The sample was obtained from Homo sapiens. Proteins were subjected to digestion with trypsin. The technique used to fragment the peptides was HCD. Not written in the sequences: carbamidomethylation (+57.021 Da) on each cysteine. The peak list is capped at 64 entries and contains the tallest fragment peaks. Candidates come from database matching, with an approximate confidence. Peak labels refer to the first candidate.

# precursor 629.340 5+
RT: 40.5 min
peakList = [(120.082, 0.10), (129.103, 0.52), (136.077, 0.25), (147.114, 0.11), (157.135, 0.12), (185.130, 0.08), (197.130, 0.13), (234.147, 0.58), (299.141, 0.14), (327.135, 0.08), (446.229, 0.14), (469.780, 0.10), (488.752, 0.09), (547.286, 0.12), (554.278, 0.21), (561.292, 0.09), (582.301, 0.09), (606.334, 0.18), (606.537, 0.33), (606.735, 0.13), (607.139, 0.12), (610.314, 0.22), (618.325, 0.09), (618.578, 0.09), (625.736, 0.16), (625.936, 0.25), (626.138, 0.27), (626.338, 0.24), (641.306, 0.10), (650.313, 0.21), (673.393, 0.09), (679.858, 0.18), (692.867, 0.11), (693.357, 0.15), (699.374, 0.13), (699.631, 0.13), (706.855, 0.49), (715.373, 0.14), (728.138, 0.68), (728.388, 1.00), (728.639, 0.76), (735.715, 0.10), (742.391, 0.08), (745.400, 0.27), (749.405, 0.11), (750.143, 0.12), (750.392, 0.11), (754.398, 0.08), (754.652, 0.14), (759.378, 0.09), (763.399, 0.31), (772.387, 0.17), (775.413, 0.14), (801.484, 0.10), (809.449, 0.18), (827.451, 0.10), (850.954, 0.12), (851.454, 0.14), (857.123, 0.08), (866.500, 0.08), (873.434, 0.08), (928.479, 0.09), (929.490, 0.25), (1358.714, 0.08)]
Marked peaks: 234.147 = y(2), 129.103 = y(1)-18, 706.855 = b(12)^2, 606.537 = y(25)^5 iso1, 763.399 = b(13)^2, 626.138 = precursor-17^5 iso1, 745.400 = y(12)^2, 625.936 = precursor-17^5, 136.077 = imm Y, 626.338 = precursor-17^5 iso2, 554.278 = b(9)-18^2, 650.313 = b(11)^2, 809.449 = y(13)^2, 606.334 = y(25)^5, 625.736 = precursor-18^5, 446.229 = y(4), 606.735 = y(25)^5 iso2, 147.114 = y(1), 735.715 = b(18)^3, 120.082 = imm F, 641.306 = b(11)-18^2, 801.484 = y(7), 827.451 = b(14)^2, 469.780 = y(8)^2, 673.393 = y(6), 857.123 = b(21)^3, 754.398 = b(13)-18^2
Best match: DFRRTTYANSSLIKYMEKHKVKPDSK
Match probability: 90%
Not ruled out: none in contention
Modifications: none; Molecular formula: C139H224N40O41S; Monoisotopic mass: 3141.6393 Da; Backbone bonds with an ion: 12 of 25; Residues the ladder does not order: F2-S11, Y15-K18, P23-D24